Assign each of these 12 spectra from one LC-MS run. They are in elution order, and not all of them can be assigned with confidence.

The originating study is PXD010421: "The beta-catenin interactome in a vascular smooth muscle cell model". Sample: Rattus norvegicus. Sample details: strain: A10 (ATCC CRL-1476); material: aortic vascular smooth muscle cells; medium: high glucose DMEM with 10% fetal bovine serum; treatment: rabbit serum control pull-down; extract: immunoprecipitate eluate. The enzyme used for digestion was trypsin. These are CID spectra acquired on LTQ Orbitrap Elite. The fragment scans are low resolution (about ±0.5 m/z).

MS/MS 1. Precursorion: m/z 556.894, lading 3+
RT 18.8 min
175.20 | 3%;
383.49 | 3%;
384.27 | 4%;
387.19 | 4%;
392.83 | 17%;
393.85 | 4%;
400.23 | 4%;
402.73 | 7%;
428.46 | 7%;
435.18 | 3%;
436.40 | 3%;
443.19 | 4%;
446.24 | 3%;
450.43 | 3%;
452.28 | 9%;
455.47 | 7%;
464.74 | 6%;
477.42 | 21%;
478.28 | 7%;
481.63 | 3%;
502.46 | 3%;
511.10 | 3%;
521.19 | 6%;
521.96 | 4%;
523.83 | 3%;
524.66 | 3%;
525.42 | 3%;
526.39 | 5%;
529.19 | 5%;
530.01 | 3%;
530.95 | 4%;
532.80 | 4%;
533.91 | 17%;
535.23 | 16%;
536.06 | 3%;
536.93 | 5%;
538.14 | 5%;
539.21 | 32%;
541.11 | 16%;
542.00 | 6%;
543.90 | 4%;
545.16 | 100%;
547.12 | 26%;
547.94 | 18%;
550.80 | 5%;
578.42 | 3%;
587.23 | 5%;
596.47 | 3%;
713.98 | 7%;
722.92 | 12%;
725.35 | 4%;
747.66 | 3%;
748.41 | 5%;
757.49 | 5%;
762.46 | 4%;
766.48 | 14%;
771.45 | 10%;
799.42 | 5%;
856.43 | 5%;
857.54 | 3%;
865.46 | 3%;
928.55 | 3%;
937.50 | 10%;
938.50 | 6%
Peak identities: -
Candidate: unidentified

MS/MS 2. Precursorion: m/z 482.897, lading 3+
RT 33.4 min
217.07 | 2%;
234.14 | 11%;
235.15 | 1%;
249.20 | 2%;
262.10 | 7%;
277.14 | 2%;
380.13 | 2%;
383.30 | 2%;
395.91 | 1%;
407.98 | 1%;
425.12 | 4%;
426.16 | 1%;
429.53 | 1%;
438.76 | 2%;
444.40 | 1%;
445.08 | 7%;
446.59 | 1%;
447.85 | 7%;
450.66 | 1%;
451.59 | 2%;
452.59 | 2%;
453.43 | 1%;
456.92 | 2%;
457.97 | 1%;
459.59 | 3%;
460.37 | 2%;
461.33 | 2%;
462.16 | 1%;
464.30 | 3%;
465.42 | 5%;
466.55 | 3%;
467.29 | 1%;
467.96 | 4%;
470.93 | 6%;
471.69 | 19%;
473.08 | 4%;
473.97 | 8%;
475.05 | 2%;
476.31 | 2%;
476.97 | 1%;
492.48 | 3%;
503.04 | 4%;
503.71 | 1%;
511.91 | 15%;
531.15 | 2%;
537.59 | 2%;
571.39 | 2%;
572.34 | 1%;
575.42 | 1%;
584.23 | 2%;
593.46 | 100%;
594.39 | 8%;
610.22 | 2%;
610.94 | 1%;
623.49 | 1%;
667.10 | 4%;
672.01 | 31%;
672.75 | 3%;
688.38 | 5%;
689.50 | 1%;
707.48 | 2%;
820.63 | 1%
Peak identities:
- y7++, 447.85
- y8++ +Q, 511.91
- y9++ +Y, 593.46
- y10++ +F, 667.10
- b2 +NF, 262.10
- b3 +Y, 425.12
- a2, 234.14
- b3 isotope, 426.16
Candidate: NFYQEH(cam)PDLAR
Reliability: medium

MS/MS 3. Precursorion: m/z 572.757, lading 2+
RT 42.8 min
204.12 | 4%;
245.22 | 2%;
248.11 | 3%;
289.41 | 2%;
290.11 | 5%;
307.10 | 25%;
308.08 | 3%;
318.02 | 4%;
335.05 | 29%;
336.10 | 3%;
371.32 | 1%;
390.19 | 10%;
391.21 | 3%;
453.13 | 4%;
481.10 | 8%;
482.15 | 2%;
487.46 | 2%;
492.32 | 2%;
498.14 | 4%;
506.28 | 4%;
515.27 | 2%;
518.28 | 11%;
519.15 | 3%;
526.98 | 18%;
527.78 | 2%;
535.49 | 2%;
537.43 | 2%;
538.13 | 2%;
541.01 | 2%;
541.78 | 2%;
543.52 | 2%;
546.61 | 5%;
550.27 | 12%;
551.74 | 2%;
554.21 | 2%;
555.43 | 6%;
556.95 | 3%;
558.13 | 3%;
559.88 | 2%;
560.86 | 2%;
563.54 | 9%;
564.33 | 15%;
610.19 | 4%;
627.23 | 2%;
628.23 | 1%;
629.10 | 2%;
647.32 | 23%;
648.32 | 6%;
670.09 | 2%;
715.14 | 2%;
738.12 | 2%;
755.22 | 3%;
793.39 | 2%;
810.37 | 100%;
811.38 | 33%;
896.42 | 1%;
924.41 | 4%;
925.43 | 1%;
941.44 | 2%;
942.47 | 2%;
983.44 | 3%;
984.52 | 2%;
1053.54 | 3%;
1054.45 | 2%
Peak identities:
- y2 +GK, 204.12
- y3 +W, 390.19
- y4 +Q, 518.28
- y5 +E, 647.32
- y6 +Y, 810.37
- b2 +(cam)-NY, 335.05
- b3 +Y, 498.14
- b4 +E, 627.23
- b5 +Q, 755.22
- y6-NH3, 793.39
- b2-NH3, 318.02
- b3-NH3, 481.10
- b4-NH3, 610.19
- b6-NH3, 924.41
- a2, 307.10
- precursor-H2O++, 563.54
- y3 isotope, 391.21
- b3-NH3 isotope, 482.15
- y4 isotope, 519.15
- y5 isotope, 648.32
- y6 isotope, 811.38
- b6-NH3 isotope, 925.43
Candidate: (cam)-NYYEQWGK
Reliability: low

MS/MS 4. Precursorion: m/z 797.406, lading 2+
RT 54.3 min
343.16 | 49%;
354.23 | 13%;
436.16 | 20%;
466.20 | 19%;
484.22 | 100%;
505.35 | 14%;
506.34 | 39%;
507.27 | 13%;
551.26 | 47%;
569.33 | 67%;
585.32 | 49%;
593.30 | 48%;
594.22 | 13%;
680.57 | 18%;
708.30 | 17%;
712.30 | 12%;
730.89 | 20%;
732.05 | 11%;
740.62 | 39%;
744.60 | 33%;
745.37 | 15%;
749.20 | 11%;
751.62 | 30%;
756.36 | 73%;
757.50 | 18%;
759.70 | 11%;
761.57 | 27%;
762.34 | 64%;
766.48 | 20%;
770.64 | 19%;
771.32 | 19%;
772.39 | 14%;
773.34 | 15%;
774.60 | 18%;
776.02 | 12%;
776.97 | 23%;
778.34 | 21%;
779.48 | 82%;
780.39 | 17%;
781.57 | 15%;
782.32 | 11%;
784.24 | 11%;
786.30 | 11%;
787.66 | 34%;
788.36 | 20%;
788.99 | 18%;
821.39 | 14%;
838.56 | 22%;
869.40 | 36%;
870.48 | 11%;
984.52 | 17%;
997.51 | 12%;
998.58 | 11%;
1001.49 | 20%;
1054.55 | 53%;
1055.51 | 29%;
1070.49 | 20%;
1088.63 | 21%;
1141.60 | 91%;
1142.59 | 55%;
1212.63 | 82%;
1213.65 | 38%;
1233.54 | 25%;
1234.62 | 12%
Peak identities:
- y3 +PAR, 343.16
- y4 +Y, 506.34
- y5 +S, 593.30
- y6 +Y, 756.36
- y7 +L, 869.40
- y8 +Q, 997.51
- y9 +G, 1054.55
- y10 +S, 1141.60
- y11 +A, 1212.63
- y14++ +PGL, 740.62
- b9, 838.56
- b10 +Y, 1001.49
- b11 +S, 1088.63
- b8-NH3, 708.30
- b9-NH3, 821.39
- b10-NH3, 984.52
- b11-H2O, 1070.49
- b12-H2O, 1233.54
- a4, 354.23
- precursor-H2O++, 788.36
- y4 isotope, 507.27
- y5 isotope, 594.22
- y6 isotope, 757.50
- y7 isotope, 870.48
- y9 isotope, 1055.51
- y10 isotope, 1142.59
- y11 isotope, 1213.65
Candidate: (cam)-GPGLASGQLYSYPAR
Reliability: low

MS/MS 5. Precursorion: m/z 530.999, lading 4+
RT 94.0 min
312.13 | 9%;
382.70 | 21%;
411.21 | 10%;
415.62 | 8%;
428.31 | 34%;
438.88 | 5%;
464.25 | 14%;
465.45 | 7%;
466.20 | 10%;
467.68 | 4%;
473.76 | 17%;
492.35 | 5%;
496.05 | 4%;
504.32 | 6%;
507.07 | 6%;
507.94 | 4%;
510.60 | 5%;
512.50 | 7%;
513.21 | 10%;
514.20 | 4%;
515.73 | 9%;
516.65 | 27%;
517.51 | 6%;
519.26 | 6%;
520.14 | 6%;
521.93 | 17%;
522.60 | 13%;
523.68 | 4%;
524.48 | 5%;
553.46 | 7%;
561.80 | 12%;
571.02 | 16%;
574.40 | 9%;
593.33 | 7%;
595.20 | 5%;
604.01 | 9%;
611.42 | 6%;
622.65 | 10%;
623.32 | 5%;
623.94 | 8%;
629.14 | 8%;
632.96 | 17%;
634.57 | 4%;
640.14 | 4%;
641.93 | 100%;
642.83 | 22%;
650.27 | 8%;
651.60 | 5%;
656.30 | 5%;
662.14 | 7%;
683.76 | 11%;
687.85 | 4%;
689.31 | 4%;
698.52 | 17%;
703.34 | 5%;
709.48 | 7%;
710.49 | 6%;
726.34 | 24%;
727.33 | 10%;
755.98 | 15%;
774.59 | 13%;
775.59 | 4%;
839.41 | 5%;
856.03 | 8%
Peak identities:
- y2 +HR, 312.13
- y3 +V, 411.21
- y4 +Y, 574.40
- y5 +E, 703.34
- y10++, 641.93
- y10+++, 428.31
- y11++ +L, 698.52
- y11+++, 466.20
- y12++ +D, 755.98
- y15+++ +INF, 629.14
- b4, 464.25
- b5 +F, 611.42
- b6 +D, 726.34
- b7 +L, 839.41
- b13++, 774.59
- b14++ +Y, 856.03
- b6 isotope, 727.33
Candidate: HVINFDLPSDIEEYVHR and a calcium ion in place of two protons (+37.947 Da), position not fixed by the fragments
Reliability: fairly high

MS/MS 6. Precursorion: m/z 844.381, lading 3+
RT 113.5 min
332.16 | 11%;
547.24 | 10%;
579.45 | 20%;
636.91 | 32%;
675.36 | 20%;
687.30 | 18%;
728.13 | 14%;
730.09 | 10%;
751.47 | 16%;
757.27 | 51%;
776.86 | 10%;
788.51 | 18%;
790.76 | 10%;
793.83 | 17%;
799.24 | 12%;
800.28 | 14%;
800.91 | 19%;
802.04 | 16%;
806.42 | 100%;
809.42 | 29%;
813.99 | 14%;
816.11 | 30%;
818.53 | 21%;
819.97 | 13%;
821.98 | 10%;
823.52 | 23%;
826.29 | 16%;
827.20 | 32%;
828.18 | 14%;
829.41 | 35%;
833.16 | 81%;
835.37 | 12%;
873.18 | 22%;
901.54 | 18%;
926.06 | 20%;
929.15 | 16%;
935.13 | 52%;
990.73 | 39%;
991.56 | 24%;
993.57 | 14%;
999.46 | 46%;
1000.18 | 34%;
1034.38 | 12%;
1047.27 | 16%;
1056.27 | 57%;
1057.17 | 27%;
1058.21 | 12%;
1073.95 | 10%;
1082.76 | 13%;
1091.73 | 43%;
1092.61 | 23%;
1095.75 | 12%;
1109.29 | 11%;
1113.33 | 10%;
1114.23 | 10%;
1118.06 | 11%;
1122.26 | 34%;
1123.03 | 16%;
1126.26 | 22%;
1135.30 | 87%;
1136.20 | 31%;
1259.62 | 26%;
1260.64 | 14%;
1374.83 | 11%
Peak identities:
- y4, 547.24
- y5 +Q, 675.36
- y6 +L, 788.51
- y7 +L, 901.54
- y10 +TQE, 1259.62
- y13++ +LQD(k), 827.20
- y15++ +SQ, 935.13
- y16++ +E, 999.46
- y17++ +L, 1056.27
- y18++ +A, 1091.73
- y19++ +S, 1135.30
- b11++, 636.91
- b12++ +T, 687.30
- b13++ +Q, 751.47
- b14++ +E, 816.11
- b16++ +LL, 929.15
- b19++ +QEE, 1122.26
- b3-H2O or b6++, 332.16
- y10 isotope, 1260.64
Candidate: DFSALESQLQDTQELLQEENR + a potassium ion in place of a proton (+37.956 Da) (site open)
Reliability: fairly high

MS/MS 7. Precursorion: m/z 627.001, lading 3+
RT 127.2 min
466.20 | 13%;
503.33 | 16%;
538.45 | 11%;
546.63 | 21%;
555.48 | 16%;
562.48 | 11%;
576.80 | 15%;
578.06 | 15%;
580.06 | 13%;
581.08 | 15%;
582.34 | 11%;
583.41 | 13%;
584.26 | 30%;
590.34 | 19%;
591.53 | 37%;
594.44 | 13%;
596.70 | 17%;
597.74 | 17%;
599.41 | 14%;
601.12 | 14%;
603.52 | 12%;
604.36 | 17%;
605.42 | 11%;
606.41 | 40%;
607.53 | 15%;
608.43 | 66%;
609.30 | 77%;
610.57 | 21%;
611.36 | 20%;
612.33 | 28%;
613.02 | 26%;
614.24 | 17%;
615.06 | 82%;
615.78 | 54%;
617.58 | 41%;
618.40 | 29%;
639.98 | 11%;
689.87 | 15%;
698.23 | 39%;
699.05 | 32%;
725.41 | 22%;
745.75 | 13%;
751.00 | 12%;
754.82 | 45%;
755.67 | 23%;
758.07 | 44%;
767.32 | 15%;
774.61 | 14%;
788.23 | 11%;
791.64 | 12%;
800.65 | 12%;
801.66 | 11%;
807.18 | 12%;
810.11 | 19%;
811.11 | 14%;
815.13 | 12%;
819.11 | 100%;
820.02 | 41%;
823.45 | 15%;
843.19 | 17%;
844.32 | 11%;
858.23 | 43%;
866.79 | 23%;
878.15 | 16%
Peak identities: -
Candidate: no reliable match

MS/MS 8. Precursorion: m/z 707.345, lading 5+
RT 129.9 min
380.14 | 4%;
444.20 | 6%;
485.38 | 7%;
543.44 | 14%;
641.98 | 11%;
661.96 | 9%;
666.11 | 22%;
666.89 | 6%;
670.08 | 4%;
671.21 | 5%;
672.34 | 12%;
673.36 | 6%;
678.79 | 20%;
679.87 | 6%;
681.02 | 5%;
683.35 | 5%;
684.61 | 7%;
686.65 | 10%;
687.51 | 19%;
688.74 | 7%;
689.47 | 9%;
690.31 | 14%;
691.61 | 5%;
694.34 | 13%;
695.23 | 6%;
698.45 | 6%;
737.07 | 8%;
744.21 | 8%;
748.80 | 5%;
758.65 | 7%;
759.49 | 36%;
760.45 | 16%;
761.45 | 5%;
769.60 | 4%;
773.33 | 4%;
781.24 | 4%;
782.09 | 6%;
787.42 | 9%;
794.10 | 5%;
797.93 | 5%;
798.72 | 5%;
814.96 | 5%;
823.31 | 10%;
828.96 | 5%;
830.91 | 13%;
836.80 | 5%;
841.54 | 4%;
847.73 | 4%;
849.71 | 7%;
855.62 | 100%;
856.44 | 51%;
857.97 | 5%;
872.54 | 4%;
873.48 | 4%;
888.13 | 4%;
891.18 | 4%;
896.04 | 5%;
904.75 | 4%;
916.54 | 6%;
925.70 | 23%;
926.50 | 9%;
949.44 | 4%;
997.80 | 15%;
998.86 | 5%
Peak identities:
- y4, 444.20
- y5 +V, 543.44
- y6 +E, 672.34
- y7 +S, 759.49
- y8 +I, 872.54
- y19+++, 687.51
- y8-NH3 or b23+++, 855.62
- y6 isotope, 673.36
- y7 isotope, 760.45
Candidate: LFVGGLNFNTDEQALEDHFSSFGPISEVVVVK plus a calcium ion in place of two protons (+37.947 Da), site not determined
Reliability: low

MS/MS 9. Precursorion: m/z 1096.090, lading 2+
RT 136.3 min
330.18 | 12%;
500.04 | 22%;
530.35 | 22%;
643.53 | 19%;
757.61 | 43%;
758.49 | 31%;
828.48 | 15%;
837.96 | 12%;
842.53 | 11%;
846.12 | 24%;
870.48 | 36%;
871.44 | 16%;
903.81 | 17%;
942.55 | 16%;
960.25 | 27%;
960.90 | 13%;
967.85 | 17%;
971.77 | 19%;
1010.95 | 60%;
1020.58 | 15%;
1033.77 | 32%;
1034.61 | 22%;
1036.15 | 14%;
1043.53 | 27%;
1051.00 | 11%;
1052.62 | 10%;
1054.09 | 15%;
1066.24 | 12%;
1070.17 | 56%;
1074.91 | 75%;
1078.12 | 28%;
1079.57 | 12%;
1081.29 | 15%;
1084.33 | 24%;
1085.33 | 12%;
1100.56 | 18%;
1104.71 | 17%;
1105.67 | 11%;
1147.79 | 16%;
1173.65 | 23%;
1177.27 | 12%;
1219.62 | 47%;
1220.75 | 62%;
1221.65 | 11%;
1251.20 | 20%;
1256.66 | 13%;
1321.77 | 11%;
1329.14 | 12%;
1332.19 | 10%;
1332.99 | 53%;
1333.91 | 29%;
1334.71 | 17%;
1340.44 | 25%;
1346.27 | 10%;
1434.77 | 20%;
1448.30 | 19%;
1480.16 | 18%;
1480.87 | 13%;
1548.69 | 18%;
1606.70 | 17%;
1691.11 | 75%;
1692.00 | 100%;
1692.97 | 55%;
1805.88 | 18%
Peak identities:
- y5, 530.35
- y6 +L, 643.53
- y7 +N, 757.61
- y8 +I, 870.48
- y9 +Y, 1033.77
- y10 +A, 1104.71
- y11 +D, 1219.62
- y12 +L, 1332.99
- y15 +PN(deam)F, 1692.00
- y17++ +LD, 960.90
- y18++ +T, 1010.95
- b12, 1321.77
- b13 +I, 1434.77
- b14 +N, 1548.69
- b8-NH3, 842.53
- y8 isotope, 871.44
- y9 isotope, 1034.61
- y10 isotope, 1105.67
- y12 isotope, 1333.91
- y15 isotope, 1692.97
Candidate: AVTLDPN(deam)FLDAYINLGNVLK
Reliability: medium

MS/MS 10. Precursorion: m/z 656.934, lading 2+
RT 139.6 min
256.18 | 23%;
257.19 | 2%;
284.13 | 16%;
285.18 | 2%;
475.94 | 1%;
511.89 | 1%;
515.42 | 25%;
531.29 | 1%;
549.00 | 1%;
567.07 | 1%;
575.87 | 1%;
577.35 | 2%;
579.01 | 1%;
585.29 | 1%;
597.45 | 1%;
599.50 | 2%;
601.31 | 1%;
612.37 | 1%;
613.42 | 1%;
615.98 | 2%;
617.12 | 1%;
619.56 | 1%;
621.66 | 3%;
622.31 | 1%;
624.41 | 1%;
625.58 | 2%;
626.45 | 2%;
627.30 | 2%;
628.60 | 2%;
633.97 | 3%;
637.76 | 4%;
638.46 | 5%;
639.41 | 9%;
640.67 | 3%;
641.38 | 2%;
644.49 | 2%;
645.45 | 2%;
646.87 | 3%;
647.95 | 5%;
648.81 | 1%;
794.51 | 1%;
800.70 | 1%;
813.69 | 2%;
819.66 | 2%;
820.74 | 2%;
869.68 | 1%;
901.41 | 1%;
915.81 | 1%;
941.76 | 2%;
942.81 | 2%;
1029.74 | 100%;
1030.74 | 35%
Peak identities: -
Candidate: no reliable match

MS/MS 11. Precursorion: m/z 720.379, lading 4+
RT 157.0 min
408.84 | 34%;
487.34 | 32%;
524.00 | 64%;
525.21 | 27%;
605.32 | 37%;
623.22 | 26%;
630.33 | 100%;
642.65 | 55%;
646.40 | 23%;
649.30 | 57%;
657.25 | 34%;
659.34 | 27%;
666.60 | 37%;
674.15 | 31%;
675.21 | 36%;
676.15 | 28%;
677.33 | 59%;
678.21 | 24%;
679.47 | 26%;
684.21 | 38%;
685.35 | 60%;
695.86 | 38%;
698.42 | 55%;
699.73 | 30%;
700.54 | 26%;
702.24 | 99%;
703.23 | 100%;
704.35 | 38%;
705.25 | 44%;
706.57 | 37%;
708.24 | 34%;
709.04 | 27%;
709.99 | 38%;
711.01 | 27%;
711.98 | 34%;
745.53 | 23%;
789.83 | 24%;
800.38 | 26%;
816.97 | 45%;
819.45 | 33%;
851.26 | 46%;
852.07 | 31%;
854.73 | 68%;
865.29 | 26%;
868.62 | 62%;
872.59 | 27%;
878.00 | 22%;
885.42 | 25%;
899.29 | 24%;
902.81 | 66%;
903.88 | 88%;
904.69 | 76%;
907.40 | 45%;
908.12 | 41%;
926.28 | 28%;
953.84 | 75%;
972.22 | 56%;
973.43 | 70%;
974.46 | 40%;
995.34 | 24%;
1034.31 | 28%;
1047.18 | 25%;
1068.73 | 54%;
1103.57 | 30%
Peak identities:
- y5, 630.33
- y7 +EI, 872.59
- y8 +T, 973.43
- y19++, 1034.31
- b14++, 649.30
- b15++ +T, 699.73
- b18++ +AE(ca)A, 854.73
- b19++ +V, 903.88
- b20++ +V, 953.84
- b22++ +TE, 1068.73
- y25+++ or b10-H2O, 865.29
- y8 isotope, 974.46
Candidate: TALLDAAGVASLLTTAEAVVTEIPKEEK with a calcium ion in place of two protons (+37.947 Da); the site is not settled
Reliability: low

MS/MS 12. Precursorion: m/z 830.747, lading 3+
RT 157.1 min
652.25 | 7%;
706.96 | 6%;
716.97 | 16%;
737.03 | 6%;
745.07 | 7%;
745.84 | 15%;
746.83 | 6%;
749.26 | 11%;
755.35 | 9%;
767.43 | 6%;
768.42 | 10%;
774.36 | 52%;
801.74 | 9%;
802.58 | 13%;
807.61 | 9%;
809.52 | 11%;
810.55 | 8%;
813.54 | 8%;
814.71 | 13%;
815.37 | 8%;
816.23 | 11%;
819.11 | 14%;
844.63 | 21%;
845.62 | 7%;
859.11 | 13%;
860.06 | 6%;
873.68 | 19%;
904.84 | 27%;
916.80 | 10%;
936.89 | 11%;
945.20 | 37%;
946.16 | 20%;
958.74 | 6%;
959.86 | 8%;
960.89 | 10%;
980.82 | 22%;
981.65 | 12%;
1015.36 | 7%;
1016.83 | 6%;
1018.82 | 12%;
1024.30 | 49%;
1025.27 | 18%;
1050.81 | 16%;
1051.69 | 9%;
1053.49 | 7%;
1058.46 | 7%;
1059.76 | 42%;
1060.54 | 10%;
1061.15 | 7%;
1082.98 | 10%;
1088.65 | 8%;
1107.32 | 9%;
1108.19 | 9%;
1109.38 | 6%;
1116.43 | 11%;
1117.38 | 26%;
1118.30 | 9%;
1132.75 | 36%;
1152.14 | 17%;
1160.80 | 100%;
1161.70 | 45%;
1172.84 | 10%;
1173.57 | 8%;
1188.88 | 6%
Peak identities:
- y8, 844.63
- y14++, 749.26
- y16++ +YG, 859.11
- y17++ +D, 916.80
- y18++ +G, 945.20
- y19++ +A, 980.82
- y20++ +S, 1024.30
- y22++ +DA, 1117.38
- y23++ +S, 1160.80
- b9, 774.36
- b15++, 716.97
- b16++ +T, 767.43
- b18++ +LV, 873.68
- b24++, 1172.84
- y21++ or b22++, 1059.76
- y8 isotope, 845.62
Candidate: AVSDASAGDYGSAIETLVTAISLIK with a calcium ion in place of two protons (+37.947 Da) (unlocalised)
Reliability: fairly high